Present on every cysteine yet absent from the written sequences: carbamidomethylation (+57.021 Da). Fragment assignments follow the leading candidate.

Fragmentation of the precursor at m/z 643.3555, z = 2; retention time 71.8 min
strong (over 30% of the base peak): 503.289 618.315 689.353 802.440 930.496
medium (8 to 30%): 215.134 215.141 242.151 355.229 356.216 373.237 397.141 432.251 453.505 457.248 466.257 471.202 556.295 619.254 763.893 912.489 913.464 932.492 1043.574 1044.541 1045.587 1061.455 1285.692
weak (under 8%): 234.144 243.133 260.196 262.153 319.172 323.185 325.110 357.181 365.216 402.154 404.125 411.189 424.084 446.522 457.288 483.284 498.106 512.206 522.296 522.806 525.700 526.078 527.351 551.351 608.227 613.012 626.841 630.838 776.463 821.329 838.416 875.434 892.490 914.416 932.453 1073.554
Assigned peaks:
689.353  y7
802.440  y8
618.315  y6
503.289  y5
930.496  y9
913.464  y9-NH3
356.216  b3
215.141  a2
466.257  b4-H2O
1043.574  y10
912.489  y9-H2O
457.248  y9-NH3²⁺
432.251  y4
242.151  LQ internal
243.133  b2
319.172  y3
522.296  y10²⁺
262.153  y2
Sequences that fit: {"ELLQLADALGSR": "near certain"}
Mods: none
Theoretical neutral mass: 1284.7038 Da
Precursor error: -5.7 ppm
Share of listed intensity explained: 58%
Bond coverage: 9 of 11
Residues whose order the peaks leave open: E1-L2, S11-R12

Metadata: The biological material was derived from Bos taurus. Conditions of this sample: strain: Holstein (donor dams); material: pooled embryos; setting: developed in vivo; time: blastocyst. Digest: trypsin. The instrument in this experiment was timsTOF Pro.